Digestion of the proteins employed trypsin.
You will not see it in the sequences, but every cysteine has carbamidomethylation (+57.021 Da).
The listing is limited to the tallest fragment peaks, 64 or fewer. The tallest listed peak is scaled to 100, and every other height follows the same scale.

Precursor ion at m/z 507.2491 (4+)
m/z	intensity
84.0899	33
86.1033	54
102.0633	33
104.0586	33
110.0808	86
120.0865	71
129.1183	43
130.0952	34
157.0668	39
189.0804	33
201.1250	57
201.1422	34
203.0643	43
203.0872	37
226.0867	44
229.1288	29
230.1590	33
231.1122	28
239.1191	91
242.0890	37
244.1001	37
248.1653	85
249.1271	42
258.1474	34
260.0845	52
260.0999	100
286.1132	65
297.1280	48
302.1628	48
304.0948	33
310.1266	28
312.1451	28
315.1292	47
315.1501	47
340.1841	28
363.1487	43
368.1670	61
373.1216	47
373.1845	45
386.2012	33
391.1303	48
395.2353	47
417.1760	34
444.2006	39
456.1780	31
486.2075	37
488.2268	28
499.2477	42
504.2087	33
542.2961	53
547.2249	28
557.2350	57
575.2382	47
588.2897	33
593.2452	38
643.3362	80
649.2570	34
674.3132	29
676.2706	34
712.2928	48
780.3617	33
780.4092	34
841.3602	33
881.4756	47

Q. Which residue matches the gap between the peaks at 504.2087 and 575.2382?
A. Gap: 71.0295 | Match: alanine (A) | Residue mass: 71.0371

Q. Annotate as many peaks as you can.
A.
248.1653	y2+
395.2353	y3+
542.2961	y4+
643.3362	y5+
780.4092	y6+
203.0643	b2+
260.0845	b3+
391.1303	b4+
504.2087	b5+
575.2382	b6+
674.3132	b7+
373.1216	b4-H2O+
486.2075	b5-H2O+
557.2350	b6-H2O+
304.0948	internal-DGM
417.1760	internal-DGML

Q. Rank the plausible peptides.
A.
1) SDGMLAVVENETHTFFTK: confident, 99%

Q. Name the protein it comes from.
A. Beta sliding clamp (BB451_05205, A0AB73RA55, Helicobacter pylori), residues 219 to 236 (not unique: other genes encoding it, 9).